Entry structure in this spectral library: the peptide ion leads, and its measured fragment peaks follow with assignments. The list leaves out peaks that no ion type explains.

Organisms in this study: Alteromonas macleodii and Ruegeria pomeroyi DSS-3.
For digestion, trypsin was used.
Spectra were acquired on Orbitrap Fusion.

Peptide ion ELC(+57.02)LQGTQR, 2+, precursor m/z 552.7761
m=158.092 h=10 y1-NH3
m=159.076 h=35 internal GT
m=175.119 h=35 y1
m=186.087 h=11 internal QG
m=215.139 h=68 a2
m=225.124 h=15 b2-H2O
m=242.150 h=5 internal LQ
m=243.135 h=10 b2
m=246.127 h=41 internal LC(+57.02)-CO
m=274.121 h=18 internal LC(+57.02)
m=286.150 h=10 y2-NH3
m=303.177 h=11 y2
m=385.153 h=82 b3-H2O
m=402.182 h=5 internal C(+57.02)LQ
m=403.162 h=18 b3
m=404.224 h=3 y3
m=423.198 h=3 y7-NH3++
m=431.715 h=4 y7++
m=443.239 h=5 y4-H2O
m=444.223 h=10 y4-NH3
m=461.246 h=99 y4
m=571.294 h=12 y5-H2O
m=572.276 h=33 y5-NH3
m=589.305 h=100 y5
m=702.388 h=65 y6
m=845.388 h=4 y7-NH3
m=862.419 h=69 y7
Estimated confidence: secure, 99%

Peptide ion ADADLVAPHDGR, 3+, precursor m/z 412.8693
m=157.108 h=2 y1-H2O
m=158.092 h=9 y1-NH3
m=159.076 h=99 a2
m=169.097 h=2 internal AP
m=171.113 h=5 internal VA
m=175.119 h=25 y1
m=185.164 h=24 internal LV-CO
m=187.071 h=61 b2
m=201.123 h=25 internal DL-CO
m=213.159 h=15 internal LV
m=215.114 h=3 y2-NH3
m=229.116 h=23 internal DL
m=230.113 h=23 a3
m=232.140 h=53 y2
m=235.118 h=9 internal PH
m=240.097 h=3 b3-H2O
m=242.616 h=30 y4++
m=253.092 h=5 internal HD
m=258.108 h=8 b3
m=282.140 h=2 y5-H2O++
m=284.196 h=2 internal LVA
m=291.142 h=54 y5++
m=300.155 h=28 internal ADL
m=302.097 h=32 internal DAD
m=317.655 h=3 y6-H2O++
m=326.661 h=18 y6++
m=328.186 h=9 internal DLV
m=347.166 h=18 y3
m=350.145 h=5 internal PHD
m=355.124 h=4 b4-H2O
m=373.133 h=3 b4
m=376.197 h=7 y7++
m=399.223 h=6 internal ADLV
m=415.181 h=7 internal DADL
m=432.737 h=3 y8++
m=467.199 h=3 y4-NH3
m=484.225 h=19 y4
m=490.254 h=2 y9++
m=564.251 h=6 y5-NH3
m=581.278 h=100 y5
m=634.303 h=4 y6-H2O
m=635.292 h=3 y6-NH3
m=652.314 h=76 y6
m=751.382 h=32 y7
m=864.466 h=4 y8
m=979.490 h=3 y9
Estimated confidence: secure, 99%

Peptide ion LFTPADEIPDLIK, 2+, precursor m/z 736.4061
m=169.097 h=18 internal PA
m=171.113 h=10 internal TP-CO
m=181.097 h=6 internal TP-H2O
m=185.092 h=2 internal PD-CO
m=187.071 h=4 internal AD
m=199.107 h=8 internal TP
m=213.087 h=13 internal PD
m=215.139 h=2 internal EI-CO
m=221.128 h=3 internal FT-CO
m=231.113 h=1 internal FT-H2O
m=233.165 h=91 a2
m=243.133 h=6 internal EI
m=245.077 h=5 internal DE
m=249.123 h=18 internal FT
m=252.134 h=8 internal TPA-H2O
m=260.197 h=12 y2
m=261.160 h=81 b2
m=270.145 h=6 internal TPA
m=284.124 h=23 internal PAD
m=316.114 h=3 internal ADE
m=326.171 h=29 internal IPD
m=344.194 h=2 b3-H2O
m=358.161 h=4 internal DEI
m=362.207 h=20 b3
m=373.281 h=15 y3
m=385.171 h=8 internal TPAD
m=413.167 h=31 internal PADE
m=429.199 h=3 internal ADEI
m=439.257 h=14 internal IPDL
m=488.308 h=3 y4
m=526.251 h=24 internal PADEI
m=546.805 h=2 y10-H2O++
m=555.806 h=54 y10++
m=567.350 h=3 y5-H2O
m=585.360 h=100 y5
m=597.324 h=10 y11-H2O++
m=606.330 h=13 y11++
m=670.854 h=4 y12-H2O++
m=698.444 h=16 y6
m=727.395 h=2 parent-H2O++
m=756.356 h=3 b7-H2O
m=809.480 h=3 y7-H2O
m=827.488 h=14 y7
m=869.444 h=3 b8-H2O
m=925.486 h=1 y8-NH3
m=942.513 h=38 y8
m=1013.550 h=34 y9
m=1081.526 h=1 b10-H2O
m=1110.604 h=62 y10
m=1211.654 h=14 y11
Estimated confidence: secure, 99%